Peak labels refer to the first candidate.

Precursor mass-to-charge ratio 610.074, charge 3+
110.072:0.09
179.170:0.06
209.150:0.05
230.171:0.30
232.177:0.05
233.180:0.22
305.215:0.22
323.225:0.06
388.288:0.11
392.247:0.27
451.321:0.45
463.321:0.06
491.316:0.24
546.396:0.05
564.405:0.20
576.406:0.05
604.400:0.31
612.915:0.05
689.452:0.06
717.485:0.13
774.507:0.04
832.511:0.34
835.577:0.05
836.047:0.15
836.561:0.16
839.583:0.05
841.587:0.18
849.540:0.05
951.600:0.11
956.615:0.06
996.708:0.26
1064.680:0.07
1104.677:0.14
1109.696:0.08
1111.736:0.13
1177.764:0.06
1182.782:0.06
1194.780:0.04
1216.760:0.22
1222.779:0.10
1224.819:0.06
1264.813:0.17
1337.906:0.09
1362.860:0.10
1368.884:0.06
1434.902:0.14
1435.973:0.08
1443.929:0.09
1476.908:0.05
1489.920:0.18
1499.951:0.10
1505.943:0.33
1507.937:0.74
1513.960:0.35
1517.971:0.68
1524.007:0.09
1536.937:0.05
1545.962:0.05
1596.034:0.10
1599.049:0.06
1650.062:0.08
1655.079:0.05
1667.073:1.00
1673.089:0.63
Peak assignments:
ion	m/z
intact tag	305.22
b(1)	392.25
y(1)	451.32
a(2)	463.32
b(2)	491.32
y(2)-H2O	546.40
y(2)	564.41
a(3)	576.41
b(3)	604.40
y(5)++	612.92
b(7)++	689.45
b(4)	717.49
internal LLDK(+304.21)	774.51
b(5)	832.51
y(3)	996.71
y(4)	1111.74
y(5)	1224.82
b(6)	1264.81
y(6)	1337.91
Proposed sequence: (+304.21)-SVLLDK(+304.21)IK(+304.21)
Confidence: 99%
Modified residues: a TMTpro tag on the N-terminus, a TMTpro tag on K6 and a TMTpro tag on K8
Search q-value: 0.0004
Source protein: Collagen alpha-3(VI) chain (COL6A3, P12111)
Protein positions: 2467-2474

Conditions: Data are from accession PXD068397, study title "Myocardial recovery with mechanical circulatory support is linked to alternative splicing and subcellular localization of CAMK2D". The sample material stems from Homo sapiens. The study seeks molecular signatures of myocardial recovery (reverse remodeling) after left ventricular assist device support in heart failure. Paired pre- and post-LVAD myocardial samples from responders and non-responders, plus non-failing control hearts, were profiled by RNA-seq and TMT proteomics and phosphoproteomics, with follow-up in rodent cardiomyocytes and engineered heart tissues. Proteins were digested with trypsin. Instrument of acquisition: Q Exactive HF-X. Peaks come from MaxQuant's processed lists, in which most multiply charged fragments are given as 1+.